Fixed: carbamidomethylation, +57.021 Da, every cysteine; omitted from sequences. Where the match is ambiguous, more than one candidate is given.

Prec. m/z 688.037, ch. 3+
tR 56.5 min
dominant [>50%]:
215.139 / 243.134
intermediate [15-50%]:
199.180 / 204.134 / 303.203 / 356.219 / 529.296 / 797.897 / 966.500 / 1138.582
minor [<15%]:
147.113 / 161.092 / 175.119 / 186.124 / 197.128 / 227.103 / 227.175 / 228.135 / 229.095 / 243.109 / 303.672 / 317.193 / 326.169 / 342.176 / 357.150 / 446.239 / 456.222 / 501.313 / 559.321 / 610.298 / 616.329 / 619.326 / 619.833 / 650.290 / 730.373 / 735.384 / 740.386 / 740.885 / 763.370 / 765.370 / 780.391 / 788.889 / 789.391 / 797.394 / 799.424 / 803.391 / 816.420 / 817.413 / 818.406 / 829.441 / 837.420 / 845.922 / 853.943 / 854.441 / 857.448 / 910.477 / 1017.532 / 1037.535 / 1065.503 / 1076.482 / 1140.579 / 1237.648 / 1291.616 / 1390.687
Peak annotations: 147.113: y1 +K, 204.134: y2 +G, 303.203: y3 +V, 529.296: y5 +PE, 616.329: y6 +S, 730.373: y7 +N, 829.441: y8 +V, 966.500: y9 +H, 1037.535: y10 +A, 1138.582: y11 +T, 1237.648: y12 +V, 619.326: y12++, 740.386: y14++ +NQ, 797.394: y15++ +N, 853.943: y16++ +I, 910.477: y17++ +I, 243.134: b2 +LE, 356.219: b3 +I, 186.124: y2-H2O, 788.889: y15-NH3++, 215.139: a2, 199.180: internal-II-CO, 227.103: internal-PE, 227.175: internal-II, 228.135: internal-IN, 229.095: internal-NN, 243.109: internal-NQ, 326.169: internal-PEV, 342.176: internal-INN, 357.150: internal-NNQ, 456.222: internal-NNQV, 619.833: y12++ isotope, 740.885: y14++ isotope, 797.897: y15++ isotope, 854.441: y16++ isotope
Peptide matches:
1. LEIINNQVTAHVNSPEVGK, 99%
Share of listed intensity explained: 80% | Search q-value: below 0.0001

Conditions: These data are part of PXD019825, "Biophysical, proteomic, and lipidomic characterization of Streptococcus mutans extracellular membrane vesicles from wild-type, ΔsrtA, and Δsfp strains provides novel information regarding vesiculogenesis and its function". Sampled organism(s): Streptococcus mutans serotype C. The sample: material: cytoplasmic membrane; medium: Terleckyj defined medium; genotype: wild type. Cleaved with trypsin. Instrument | Q Exactive HF.